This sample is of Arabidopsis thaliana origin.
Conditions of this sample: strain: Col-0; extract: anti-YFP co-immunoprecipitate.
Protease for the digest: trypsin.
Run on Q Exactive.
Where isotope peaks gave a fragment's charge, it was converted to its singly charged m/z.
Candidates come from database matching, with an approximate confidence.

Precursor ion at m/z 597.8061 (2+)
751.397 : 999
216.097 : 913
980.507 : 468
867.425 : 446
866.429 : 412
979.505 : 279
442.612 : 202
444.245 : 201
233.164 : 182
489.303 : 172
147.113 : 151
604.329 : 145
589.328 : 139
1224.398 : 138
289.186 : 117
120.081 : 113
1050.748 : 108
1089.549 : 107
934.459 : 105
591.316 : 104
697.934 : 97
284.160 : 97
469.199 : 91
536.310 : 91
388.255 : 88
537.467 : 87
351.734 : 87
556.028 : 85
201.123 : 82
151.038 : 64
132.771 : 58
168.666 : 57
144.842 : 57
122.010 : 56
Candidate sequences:
- TNLDFDTVAAK - firm
Mods: none | Theoretical neutral mass: 1193.5928 Da | Precursor mass error: +4.0 ppm | Explained intensity: 59% | Cleavages seen: 8 of 10 | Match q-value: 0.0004 | Order not shown by the fragments: T1-N2
Interpreted peaks: immonium F = 120.081 | y1 = 147.113 | y2-NH3 = 201.123 | b2 = 216.097 | y3 = 289.186 | y4 = 388.255 | y5 = 489.303 | y6 = 604.329 | y7 = 751.397 | y8 = 866.429 | y8 isotope = 867.425 | y9 = 979.505